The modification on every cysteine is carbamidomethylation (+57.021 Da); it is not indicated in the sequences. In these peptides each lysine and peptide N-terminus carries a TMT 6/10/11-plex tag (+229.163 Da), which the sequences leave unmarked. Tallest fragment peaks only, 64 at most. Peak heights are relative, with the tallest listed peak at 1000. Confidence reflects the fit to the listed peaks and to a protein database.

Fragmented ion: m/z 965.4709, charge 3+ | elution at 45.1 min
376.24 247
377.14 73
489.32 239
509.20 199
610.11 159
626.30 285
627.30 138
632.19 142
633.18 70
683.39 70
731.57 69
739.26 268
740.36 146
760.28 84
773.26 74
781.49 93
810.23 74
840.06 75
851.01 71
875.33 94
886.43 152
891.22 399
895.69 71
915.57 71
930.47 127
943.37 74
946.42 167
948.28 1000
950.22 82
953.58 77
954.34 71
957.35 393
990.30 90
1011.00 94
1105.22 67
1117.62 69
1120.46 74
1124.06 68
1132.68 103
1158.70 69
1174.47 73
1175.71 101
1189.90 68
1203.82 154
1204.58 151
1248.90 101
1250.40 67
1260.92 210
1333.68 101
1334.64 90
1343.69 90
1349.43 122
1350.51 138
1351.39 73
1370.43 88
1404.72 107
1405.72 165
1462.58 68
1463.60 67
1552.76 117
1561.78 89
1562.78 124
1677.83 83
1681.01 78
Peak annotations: 376.24 [y1] | 377.14 [y1 isotope] | 489.32 [y2] | 626.30 [y3] | 627.30 [y3 isotope] | 632.19 [b3] | 633.18 [b3 isotope] | 731.57 [b10^2+] | 739.26 [y4] | 740.36 [y4 isotope] | 760.28 [b4] | 773.26 [y11^2+] | 781.49 [b11^2+] | 875.33 [b5] | 886.43 [y5] | 895.69 [y13^2+] | 957.35 [y6] | 990.30 [b6] | 1011.00 [y15^2+] | 1105.22 [b7] | 1117.62 [y7] | 1189.90 [y18^2+] | 1203.82 [b18^2+] | 1333.68 [y9] | 1334.64 [y9 isotope] | 1349.43 [b9] | 1462.58 [b10] | 1463.60 [b10 isotope]
Peptide call: WTDQDDDEDLVDTCAFLHIK
Estimated probability: 99%
Molecular formula: C121[13C]8H194N28[15N]2O43S
Monoisotopic mass: 2893.3846 Da
Precursor error: +2.2 ppm
Explained intensity: 43%
Precursor neutral mass: 2893.391 Da
Order not fixed by the main ion series: W1-T2, E8-D9, D12-T13

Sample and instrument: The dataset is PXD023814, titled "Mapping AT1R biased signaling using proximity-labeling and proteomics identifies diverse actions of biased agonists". The sample was taken from Homo sapiens. Sample conditions: material: cells (streptavidin-enriched proximity-labeled proteins); genotype: doxycycline-inducible AT1R-APEX overexpression; extract: biotin-streptavidin enrichment; method: TMT multiplexed labeling, Orbitrap. Digested with trypsin. The data were collected using CID fragmentation. The fragment scans are low resolution (about ±0.5 m/z).